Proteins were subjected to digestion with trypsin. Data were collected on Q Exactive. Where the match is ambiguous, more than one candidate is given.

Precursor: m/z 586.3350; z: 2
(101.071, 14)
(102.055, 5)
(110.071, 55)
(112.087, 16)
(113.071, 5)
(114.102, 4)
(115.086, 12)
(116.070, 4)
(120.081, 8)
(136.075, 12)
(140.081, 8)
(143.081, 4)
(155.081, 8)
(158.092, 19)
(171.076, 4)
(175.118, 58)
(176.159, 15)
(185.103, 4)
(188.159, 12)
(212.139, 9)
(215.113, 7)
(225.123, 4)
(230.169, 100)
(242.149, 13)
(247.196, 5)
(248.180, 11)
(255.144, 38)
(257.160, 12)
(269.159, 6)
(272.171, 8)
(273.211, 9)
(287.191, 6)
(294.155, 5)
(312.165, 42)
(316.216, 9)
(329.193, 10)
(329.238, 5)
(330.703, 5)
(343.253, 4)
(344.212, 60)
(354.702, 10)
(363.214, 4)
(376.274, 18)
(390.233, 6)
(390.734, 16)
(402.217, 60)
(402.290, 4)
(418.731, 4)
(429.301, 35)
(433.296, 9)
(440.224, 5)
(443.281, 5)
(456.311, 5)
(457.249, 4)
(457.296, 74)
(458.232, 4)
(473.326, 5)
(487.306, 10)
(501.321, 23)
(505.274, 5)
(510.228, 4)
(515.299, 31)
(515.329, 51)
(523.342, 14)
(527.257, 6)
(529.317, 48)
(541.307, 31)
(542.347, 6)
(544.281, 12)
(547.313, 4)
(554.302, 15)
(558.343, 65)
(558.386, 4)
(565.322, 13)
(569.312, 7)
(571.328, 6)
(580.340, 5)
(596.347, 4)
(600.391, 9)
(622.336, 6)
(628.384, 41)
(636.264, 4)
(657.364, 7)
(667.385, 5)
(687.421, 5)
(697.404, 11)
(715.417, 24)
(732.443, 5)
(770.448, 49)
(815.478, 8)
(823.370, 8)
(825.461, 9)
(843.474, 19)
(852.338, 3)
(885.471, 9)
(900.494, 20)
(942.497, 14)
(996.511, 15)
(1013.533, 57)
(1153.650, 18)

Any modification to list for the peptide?
Yes, specifically a TMT 6/10/11-plex tag on the N-terminus.

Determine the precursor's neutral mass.
1170.655 Da, i.e. (m/z − 1.00728) × 2.

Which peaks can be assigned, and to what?
175.118 y1
272.171 y2
329.193 y3
457.249 y4
544.281 y5
657.364 y6
770.448 y7
885.471 y8
287.191 b1
402.217 b2
515.299 b3
628.384 b4
715.417 b5
843.474 b6
900.494 b7
158.092 y1-NH3
255.144 y2-NH3
312.165 y3-NH3
440.224 y4-NH3
527.257 y5-NH3
697.404 b5-H2O
825.461 b6-H2O
487.306 a3
600.391 a4
687.421 a5
815.478 a6
101.071 imm Q
112.087 imm R-NH3
230.169 intact tag

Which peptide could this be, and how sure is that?
(tmt)-GDLISQGPR
Certainty: 99%

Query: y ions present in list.
y1, y2, y3, y4, y5, y6, y7 and y8.

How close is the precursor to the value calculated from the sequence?
-0.5 ppm, based on a calculated m/z of 586.3353.

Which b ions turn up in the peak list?
b1, b2, b3, b4, b5, b6 and b7.

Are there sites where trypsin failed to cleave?
None were missed.